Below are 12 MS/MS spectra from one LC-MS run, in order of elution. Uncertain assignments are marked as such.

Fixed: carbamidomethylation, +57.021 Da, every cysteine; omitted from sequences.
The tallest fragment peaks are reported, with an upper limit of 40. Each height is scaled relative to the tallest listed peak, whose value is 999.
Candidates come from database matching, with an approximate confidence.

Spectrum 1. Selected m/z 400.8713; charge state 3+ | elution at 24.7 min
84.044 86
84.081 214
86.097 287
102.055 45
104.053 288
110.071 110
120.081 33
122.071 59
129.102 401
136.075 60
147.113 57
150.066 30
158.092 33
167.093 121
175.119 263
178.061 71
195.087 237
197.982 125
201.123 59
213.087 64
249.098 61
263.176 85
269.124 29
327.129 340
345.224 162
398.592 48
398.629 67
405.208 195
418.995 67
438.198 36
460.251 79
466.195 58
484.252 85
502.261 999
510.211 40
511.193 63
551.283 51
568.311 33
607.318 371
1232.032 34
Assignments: 175.12 y1; 405.21 y3; 502.26 y4; 568.31 b5; 158.09 y1-NH3; 484.25 y4-H2O; 551.28 b5-NH3; 213.09 int. PD; 327.13 int. PDN; 84.04 immonium E-H2O; 84.08 immonium K-NH3; 86.10 immonium L/I; 102.06 immonium E; 104.05 immonium M
ID: LKPDNMPTER [0.90]
Modifications: none
Calculated mass: 1199.5969 Da
Cleavages seen: 4 of 9
Protein match: Ig-like domain-containing protein (A0A5K4FAN4)
Protein's organism: Schistosoma mansoni

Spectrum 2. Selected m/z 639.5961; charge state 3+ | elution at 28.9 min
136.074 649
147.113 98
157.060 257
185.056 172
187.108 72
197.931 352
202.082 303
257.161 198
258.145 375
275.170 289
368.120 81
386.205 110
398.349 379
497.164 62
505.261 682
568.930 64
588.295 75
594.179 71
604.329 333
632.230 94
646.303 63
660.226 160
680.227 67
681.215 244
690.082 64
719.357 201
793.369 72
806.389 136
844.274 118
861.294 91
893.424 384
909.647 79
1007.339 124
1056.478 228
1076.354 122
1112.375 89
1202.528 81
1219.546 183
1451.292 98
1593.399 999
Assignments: 147.11 y1; 275.17 y2; 505.26 y4; 604.33 y5; 719.36 y6; 806.39 y7; 893.42 y8; 1056.48 y9; 1219.55 y10; 202.08 b2; 861.29 b7; 257.16 y2-H2O; 258.15 y2-NH3; 386.21 y3-H2O; 1202.53 y10-NH3; 185.06 b2-NH3; 680.23 b6-H2O; 681.22 b6-NH3; 844.27 b7-NH3; 1007.34 b8-NH3; 368.12 int. DDH; 497.16 int. EDDH; 136.07 immonium Y
ID: SNEDDHYYSSDVTEQK [0.99]
Modifications: none
Calculated mass: 1915.7708 Da
Cleavages seen: 10 of 15

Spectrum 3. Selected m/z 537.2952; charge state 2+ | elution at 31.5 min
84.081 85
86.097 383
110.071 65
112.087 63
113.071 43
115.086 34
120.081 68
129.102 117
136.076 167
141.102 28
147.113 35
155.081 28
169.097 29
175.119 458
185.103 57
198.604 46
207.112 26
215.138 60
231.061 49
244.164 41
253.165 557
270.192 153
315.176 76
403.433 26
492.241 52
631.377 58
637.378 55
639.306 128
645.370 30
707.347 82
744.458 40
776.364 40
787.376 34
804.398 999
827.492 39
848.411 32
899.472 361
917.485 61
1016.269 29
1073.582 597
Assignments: 175.12 y1; 707.35 y6; 804.40 y7; 270.19 b2; 637.38 b6; 899.47 b8; 787.38 y7-NH3; 253.17 b2-NH3; 1073.58 precursor; 155.08 int. PG; 86.10 immonium L/I; 112.09 immonium R-NH3; 120.08 immonium F
ID: IRPGVNFDR [0.98]
Modifications: none
Calculated mass: 1072.5778 Da
Cleavages seen: 4 of 8
Protein match: LTD domain-containing protein (A0A5K4FFR4)
Protein's organism: Schistosoma mansoni

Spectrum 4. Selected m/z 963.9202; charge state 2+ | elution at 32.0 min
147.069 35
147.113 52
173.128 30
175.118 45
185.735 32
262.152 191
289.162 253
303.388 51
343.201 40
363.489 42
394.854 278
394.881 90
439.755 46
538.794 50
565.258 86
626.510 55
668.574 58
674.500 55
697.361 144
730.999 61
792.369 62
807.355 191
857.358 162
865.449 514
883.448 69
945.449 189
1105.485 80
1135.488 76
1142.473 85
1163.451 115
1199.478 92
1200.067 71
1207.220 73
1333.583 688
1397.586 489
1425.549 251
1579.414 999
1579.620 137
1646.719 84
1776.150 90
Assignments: 175.12 y1; 262.15 y2; 565.26 y5; 1142.47 y10; 1199.48 y11; 1397.59 y13; 807.36 y7-H2O; 1135.49 y11-CH4SO; 1333.58 y13-CH4SO; 173.13 a2
ID: ISSGANPTGSDDM[+15.9949]ISTDSR [0.90]
Modifications: oxidation on M13
Calculated mass: 1925.8273 Da
Cleavages seen: 6 of 18

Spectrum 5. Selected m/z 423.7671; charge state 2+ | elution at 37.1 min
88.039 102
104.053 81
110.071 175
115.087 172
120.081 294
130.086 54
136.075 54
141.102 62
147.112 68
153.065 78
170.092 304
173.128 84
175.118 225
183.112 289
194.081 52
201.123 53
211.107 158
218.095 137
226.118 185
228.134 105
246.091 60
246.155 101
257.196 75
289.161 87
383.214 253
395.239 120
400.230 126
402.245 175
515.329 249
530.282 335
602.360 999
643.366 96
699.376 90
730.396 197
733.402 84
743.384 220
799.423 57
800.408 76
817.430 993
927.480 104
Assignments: 147.11 y1; 130.09 y1-NH3
ID: SSTVVLLK [0.60]
Likely interfering peptide: LNPQSSLFHAR/3 at m/z 423.89, with 175.12 y1; 228.13 b2; 246.16 y2; 383.21 y3; 530.28 y4; 643.37 y5; 730.40 y6; 817.43 y7

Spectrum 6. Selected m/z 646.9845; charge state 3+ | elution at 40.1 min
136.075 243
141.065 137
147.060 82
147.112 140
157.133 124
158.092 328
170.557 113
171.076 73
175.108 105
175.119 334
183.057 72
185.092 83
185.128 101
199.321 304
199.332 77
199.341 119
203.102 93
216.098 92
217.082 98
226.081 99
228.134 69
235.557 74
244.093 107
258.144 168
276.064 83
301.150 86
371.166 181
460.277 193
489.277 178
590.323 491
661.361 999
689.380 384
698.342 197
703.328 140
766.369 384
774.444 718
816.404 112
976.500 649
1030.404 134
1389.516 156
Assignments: 175.12 y1; 489.28 y4; 590.32 y5; 661.36 y6; 774.44 y7; 976.50 y9; 203.10 b2; 703.33 b6; 816.40 b7; 158.09 y1-NH3; 185.09 b2-H2O; 175.11 a2; 157.13 int. IA-CO; 185.13 int. IA; 216.10 int. TN; 226.08 int. NE-H2O; 228.13 int. NI; 244.09 int. NE; 258.14 int. EK
ID: TTEKNELM[+15.9949]SDIATNISR [0.99]
Modifications: oxidation on M8
Calculated mass: 1937.9364 Da
Cleavages seen: 9 of 16
Protein match: Putative programmed cell death 6-interacting protein (A0A3Q0KIV9)
Protein's organism: Schistosoma mansoni

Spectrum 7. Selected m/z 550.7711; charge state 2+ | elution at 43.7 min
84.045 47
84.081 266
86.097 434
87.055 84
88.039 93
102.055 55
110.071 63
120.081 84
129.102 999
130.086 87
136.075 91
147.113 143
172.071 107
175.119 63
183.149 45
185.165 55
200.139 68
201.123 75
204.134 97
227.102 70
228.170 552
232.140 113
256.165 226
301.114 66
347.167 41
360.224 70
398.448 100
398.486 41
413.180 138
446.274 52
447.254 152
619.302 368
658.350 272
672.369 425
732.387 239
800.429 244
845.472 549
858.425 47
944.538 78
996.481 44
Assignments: 147.11 y1; 446.27 y3; 672.37 y5; 800.43 y7; 172.07 b2; 301.11 b3; 129.10 y1-H2O; 130.09 y1-NH3; 87.06 a1; 413.18 int. PEW; 84.05 immonium E-H2O; 84.08 immonium K-NH3; 86.10 immonium L/I; 102.06 immonium E
ID: NGEGAPEWLK [0.99]
Modifications: none
Calculated mass: 1099.5298 Da
Cleavages seen: 5 of 9
Protein match: Clathrin light chain (G4VQS3)
Protein's organism: Schistosoma mansoni

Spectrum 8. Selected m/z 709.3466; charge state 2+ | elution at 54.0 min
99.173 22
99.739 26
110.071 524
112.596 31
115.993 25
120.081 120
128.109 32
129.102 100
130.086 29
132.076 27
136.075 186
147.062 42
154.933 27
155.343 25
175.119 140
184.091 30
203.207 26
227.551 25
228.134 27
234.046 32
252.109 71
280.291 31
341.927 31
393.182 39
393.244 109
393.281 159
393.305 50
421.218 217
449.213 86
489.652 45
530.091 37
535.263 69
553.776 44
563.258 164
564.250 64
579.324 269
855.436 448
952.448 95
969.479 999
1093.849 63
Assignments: 175.12 y1; 579.32 y5; 855.44 y7; 969.48 y8; 553.78 y9^2+; 449.21 b4; 563.26 b5; 952.45 y8-NH3; 421.22 a4; 535.26 a5; 252.11 int. HN; 110.07 immonium H; 120.08 immonium F
ID: [-17.0265]-QSIHNFEGTFVR [0.90]
Modifications: cyclisation to pyroglutamate on the N-terminus
Calculated mass: 1416.6786 Da
Cleavages seen: 5 of 11
Protein match: Phospholipid-transporting ATPase (A0A3Q0KJ05)
Protein's organism: Schistosoma mansoni

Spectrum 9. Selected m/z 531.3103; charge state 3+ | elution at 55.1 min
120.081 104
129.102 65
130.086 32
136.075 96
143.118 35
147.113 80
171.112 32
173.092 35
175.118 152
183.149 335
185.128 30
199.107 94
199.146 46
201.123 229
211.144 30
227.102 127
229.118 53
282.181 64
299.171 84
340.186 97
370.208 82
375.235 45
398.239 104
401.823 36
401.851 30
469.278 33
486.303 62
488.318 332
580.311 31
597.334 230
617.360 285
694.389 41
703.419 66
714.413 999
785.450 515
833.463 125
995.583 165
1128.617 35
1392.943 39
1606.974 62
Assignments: 175.12 y1; 375.24 y3; 488.32 y4; 617.36 y5; 714.41 y6; 785.45 y7; 995.58 y9; 398.24 b4; 469.28 b5; 597.33 b6; 694.39 b7; 580.31 b6-NH3; 129.10 a2; 143.12 int. GL-CO; 171.11 int. GL; 183.15 int. PI-CO; 185.13 int. IA; 199.11 int. PE-CO; 201.12 int. VT; 211.14 int. PI; 227.10 int. PE; 282.18 int. PIA; 299.17 int. GLQ; 340.19 int. PEL; 370.21 int. GLQA
ID: VGLQAQPIAPELVTR [0.99]
Modifications: none
Calculated mass: 1590.9093 Da
Cleavages seen: 10 of 14

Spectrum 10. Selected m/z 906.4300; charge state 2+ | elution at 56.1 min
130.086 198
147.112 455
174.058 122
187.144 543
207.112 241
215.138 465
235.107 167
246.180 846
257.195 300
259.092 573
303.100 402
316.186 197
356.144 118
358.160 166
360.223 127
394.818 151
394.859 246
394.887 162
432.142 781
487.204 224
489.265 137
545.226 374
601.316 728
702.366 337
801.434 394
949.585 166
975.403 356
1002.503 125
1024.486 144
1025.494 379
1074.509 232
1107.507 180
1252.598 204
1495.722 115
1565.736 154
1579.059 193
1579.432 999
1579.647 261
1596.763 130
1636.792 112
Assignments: 147.11 y1; 246.18 y2; 601.32 y5; 702.37 y6; 801.43 y7; 235.11 b2; 130.09 y1-NH3; 207.11 a2; 356.14 int. PEE; 358.16 int. EEV
ID: SFLCEM[+15.9949]NIVTPEEVK [0.90]
Modifications: oxidation on M6
Calculated mass: 1810.8481 Da
Cleavages seen: 6 of 14
Protein match: Translation factor sui1, putative (G4LUB6)
Protein's organism: Schistosoma mansoni

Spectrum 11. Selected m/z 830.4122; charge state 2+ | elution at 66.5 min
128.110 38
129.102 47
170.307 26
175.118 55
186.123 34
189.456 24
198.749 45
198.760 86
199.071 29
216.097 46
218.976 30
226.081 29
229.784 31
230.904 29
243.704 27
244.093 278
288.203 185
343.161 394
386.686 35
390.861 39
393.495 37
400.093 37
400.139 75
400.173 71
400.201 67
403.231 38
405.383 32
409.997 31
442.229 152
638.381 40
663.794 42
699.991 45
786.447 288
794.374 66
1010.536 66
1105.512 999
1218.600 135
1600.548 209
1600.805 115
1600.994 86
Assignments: 175.12 y1; 288.20 y2; 403.23 y3; 794.37 y6; 1105.51 y9; 1218.60 y10; 244.09 b2; 343.16 b3; 442.23 b4; 226.08 b2-H2O; 216.10 a2
ID: NEVVIPVDEFDDIR [0.99]
Modifications: none
Calculated mass: 1658.8152 Da
Cleavages seen: 8 of 13
Protein match: BTB domain-containing protein (A0A5K4F8F1)
Protein's organism: Schistosoma mansoni

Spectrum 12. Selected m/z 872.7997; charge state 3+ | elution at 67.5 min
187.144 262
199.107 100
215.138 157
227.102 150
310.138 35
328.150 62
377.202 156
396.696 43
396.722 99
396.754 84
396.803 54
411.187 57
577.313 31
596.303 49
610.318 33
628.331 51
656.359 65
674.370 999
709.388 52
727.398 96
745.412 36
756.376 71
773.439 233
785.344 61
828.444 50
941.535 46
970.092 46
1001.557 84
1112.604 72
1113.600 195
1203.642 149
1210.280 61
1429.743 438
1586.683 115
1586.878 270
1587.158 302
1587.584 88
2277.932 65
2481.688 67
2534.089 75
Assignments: 377.20 y3; 577.31 y5; 674.37 y6; 773.44 y7; 1001.56 y9; 1203.64 y11; 1429.74 y13; 215.14 b2; 745.41 b8; 656.36 y6-H2O; 628.33 b7-H2O; 727.40 b8-H2O; 828.44 b9-H2O; 941.54 b10-H2O; 187.14 a2; 199.11 int. PT; 227.10 int. PE; 310.14 int. PET-H2O; 328.15 int. PET
ID: TISSGSIVTIEVPETTEVVPTVTEK [0.90]
Modifications: none
Calculated mass: 2615.3793 Da
Cleavages seen: 9 of 24

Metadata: The sample was taken from Schistosoma mansoni. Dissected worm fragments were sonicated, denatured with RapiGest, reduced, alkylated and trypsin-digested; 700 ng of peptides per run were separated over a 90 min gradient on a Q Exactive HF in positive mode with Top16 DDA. Sample conditions: material: esophageal fragment of adult worm; time: adult, 45 days after mouse infection. Peptides were generated by digestion with trypsin. Acquisition instrument: Q Exactive HF.